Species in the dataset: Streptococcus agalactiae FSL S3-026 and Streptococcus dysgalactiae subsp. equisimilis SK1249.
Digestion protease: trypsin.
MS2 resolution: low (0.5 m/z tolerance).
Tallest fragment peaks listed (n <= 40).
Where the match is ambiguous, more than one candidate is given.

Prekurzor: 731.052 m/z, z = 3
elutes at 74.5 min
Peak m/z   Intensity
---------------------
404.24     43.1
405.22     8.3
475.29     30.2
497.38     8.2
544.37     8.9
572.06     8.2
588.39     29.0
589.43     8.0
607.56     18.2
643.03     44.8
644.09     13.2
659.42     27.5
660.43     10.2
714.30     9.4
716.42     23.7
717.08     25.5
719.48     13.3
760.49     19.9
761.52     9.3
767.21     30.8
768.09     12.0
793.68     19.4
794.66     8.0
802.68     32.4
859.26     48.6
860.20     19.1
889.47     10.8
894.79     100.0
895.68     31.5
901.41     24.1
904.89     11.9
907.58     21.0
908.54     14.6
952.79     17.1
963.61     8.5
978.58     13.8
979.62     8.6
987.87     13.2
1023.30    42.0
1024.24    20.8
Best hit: KMLADLAVNDAAAFTALADAAK
Match confidence: 90%
PTMs: none | Elemental formula: C96H159N25O31S | Theoretical neutral mass: 2190.1355 Da | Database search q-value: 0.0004 | Order taken from the database: K1-A11, D19-A20
Marked peaks: 894.79 b18++, 859.26 b17++, 643.03 b13++, 404.24 y4, 1023.30 b21++, 802.68 b16++, 767.21 b15++, 475.29 y5, 588.39 y6, 659.42 y7, 907.58 y9, 760.49 y8, 793.68 b16-H2O++, 607.56 b12++, 908.54 y9 iso1, 978.58 y10, 987.87 b20++, 660.43 y7 iso1, 761.52 y8 iso1, 979.62 y10 iso1, 405.22 y4 iso1, 572.06 b11++, 589.43 y6 iso1